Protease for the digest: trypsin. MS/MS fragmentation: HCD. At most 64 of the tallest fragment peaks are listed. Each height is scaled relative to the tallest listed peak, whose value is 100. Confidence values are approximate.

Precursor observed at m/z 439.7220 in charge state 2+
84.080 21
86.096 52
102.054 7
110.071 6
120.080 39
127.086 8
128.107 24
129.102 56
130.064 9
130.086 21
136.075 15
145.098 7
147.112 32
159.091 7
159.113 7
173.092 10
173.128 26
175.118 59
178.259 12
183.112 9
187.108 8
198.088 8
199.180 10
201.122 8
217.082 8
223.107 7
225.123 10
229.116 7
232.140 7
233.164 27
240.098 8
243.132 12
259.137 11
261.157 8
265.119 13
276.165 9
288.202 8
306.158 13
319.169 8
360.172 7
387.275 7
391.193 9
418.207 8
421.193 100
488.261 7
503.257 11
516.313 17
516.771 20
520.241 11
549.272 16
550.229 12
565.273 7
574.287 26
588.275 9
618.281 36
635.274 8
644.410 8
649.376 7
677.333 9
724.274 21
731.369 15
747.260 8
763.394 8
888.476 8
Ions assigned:
mz,ion
147.112,y1 +K
503.257,y4 +NQN
731.369,y6 +LD
261.157,b2 +FL
618.281,b5 +DNQ
129.102,y1-H2O
130.086,y1-NH3
233.164,a2
84.080,Imm-K-NH3
86.096,Imm-L/I
120.080,Imm-F
Proposed sequence: FLDNQNK 95%
Mods: none; Molecular formula: C38H59N11O13; Calculated mass: 877.4294 Da; Bonds covered: 5 of 6; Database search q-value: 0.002; Observed mass: 877.429 Da; Order taken from the database: N4-Q5